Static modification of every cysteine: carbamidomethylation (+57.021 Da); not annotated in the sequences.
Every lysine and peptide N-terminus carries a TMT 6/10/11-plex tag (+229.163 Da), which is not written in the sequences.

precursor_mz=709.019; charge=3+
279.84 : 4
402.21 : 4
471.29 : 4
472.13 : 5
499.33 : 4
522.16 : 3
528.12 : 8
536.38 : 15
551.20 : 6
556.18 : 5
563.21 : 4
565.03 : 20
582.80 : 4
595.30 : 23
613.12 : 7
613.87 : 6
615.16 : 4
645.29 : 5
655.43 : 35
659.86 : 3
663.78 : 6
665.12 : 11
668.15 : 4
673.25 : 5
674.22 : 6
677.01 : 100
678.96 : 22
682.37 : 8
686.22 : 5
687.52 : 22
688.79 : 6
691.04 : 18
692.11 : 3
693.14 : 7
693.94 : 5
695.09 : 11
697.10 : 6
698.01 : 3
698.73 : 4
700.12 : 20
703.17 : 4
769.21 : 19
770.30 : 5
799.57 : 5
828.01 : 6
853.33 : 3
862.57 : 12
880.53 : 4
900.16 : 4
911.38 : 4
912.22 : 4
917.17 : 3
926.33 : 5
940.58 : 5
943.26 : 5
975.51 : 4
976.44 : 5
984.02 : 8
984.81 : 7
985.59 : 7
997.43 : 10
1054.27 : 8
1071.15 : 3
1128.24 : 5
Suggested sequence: GDRGEAGAQGPMGPSGPAGAR (prob. 99%)
Modifications: only the fixed ones
Intensity explained: 36%
Bond coverage: 9 of 20
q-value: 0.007
Protein: Collagen alpha-1(II) chain (COL2A1, P02458)
Termini: one end was not made by the enzyme
Order not shown by the fragments: G1-D2, R3-E5, G7-A8, G13-S15, G16-R21
What each peak is:
279.84 : 4 [n/a]
402.21 : 4 [b2]
471.29 : 4 [n/a]
472.13 : 5 [n/a]
499.33 : 4 [y11²⁺]
522.16 : 3 [n/a]
528.12 : 8 [y6]
536.38 : 15 [b9²⁺]
551.20 : 6 [n/a]
556.18 : 5 [n/a]
563.21 : 4 [n/a]
565.03 : 20 [b10²⁺]
582.80 : 4 [n/a]
595.30 : 23 [n/a]
613.12 : 7 [n/a]
613.87 : 6 [n/a]
615.16 : 4 [n/a]
645.29 : 5 [n/a]
655.43 : 35 [y15²⁺]
659.86 : 3 [n/a]
663.78 : 6 [n/a]
665.12 : 11 [n/a]
668.15 : 4 [n/a]
673.25 : 5 [n/a]
674.22 : 6 [n/a]
677.01 : 100 [n/a]
678.96 : 22 [b12²⁺]
682.37 : 8 [y16-H2O²⁺]
686.22 : 5 [n/a]
687.52 : 22 [n/a]
688.79 : 6 [n/a]
691.04 : 18 [y16²⁺]
692.11 : 3 [n/a]
693.14 : 7 [n/a]
693.94 : 5 [n/a]
695.09 : 11 [y8-NH3]
697.10 : 6 [n/a]
698.01 : 3 [n/a]
698.73 : 4 [n/a]
700.12 : 20 [n/a]
703.17 : 4 [n/a]
769.21 : 19 [y9]
770.30 : 5 [y9 13C]
799.57 : 5 [n/a]
828.01 : 6 [n/a]
853.33 : 3 [n/a]
862.57 : 12 [y19²⁺]
880.53 : 4 [n/a]
900.16 : 4 [y10]
911.38 : 4 [n/a]
912.22 : 4 [n/a]
917.17 : 3 [n/a]
926.33 : 5 [b8-NH3]
940.58 : 5 [n/a]
943.26 : 5 [b8]
975.51 : 4 [n/a]
976.44 : 5 [n/a]
984.02 : 8 [n/a]
984.81 : 7 [n/a]
985.59 : 7 [n/a]
997.43 : 10 [y11]
1054.27 : 8 [y12]
1071.15 : 3 [n/a]
1128.24 : 5 [n/a]

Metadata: Sample source (organism): Homo sapiens. Recorded for this sample: run type: fraction series; material: hiPSC-derived pancreatic endocrine cells and adult pancreatic islets (mixed in TMT pool); extract: basic pH reversed-phase peptide fraction. Digestion: trypsin. The spectra come from Orbitrap Fusion, and fragmentation was by CID. Fragment tolerance: 0.5 m/z.